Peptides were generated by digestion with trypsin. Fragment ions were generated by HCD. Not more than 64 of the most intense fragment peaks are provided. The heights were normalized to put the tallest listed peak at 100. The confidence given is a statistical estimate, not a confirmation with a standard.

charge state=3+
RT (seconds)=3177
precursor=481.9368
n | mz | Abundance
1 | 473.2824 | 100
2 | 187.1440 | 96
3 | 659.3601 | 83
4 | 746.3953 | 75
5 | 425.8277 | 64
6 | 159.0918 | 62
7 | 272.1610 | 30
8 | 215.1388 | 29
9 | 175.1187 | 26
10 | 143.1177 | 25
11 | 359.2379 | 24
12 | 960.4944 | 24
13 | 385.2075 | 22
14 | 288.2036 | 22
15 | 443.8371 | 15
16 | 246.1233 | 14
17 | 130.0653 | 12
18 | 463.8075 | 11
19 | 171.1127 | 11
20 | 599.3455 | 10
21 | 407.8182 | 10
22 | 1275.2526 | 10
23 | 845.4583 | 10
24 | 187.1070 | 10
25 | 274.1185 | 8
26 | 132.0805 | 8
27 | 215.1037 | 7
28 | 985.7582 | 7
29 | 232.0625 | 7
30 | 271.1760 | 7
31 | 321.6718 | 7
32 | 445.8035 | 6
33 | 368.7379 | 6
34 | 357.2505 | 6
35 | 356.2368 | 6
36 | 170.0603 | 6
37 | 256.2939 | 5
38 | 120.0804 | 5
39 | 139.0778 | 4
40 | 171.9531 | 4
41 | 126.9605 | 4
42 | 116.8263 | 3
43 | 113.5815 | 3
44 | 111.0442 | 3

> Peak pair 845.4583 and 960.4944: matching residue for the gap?
The spacing comes out at 115.0361. That corresponds to aspartate (D), residue mass 115.0269.

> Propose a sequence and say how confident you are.
TLGLVDVSWNAIR
Confidence: 99%
Other possibilities: none

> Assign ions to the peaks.
y4 (473.2824) | a2 (187.1440) | y5 (659.3601) | y6 (746.3953) | immonium W (159.0918) | b3 (272.1610) | b2 (215.1388) | y1 (175.1187) | internal-LG-CO (143.1177) | y3 (359.2379) | y8 (960.4944) | internal-GLVD (385.2075) | y2 (288.2036) | internal-SW-CO (246.1233) | internal-LG (171.1127) | b6 (599.3455) | y7 (845.4583) | internal-VS (187.1070) | internal-SW (274.1185) | internal-VD (215.1037) | y2-NH3 (271.1760) | y5-NH3++ (321.6718)

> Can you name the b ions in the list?
b2, b3 and b6.

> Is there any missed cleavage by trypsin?
None.

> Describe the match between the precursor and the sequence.
Taking 481.9367 as the calculated m/z, the error equals +0.3 ppm.

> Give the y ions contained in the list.
y1, y2, y3, y4, y5, y6, y7 and y8.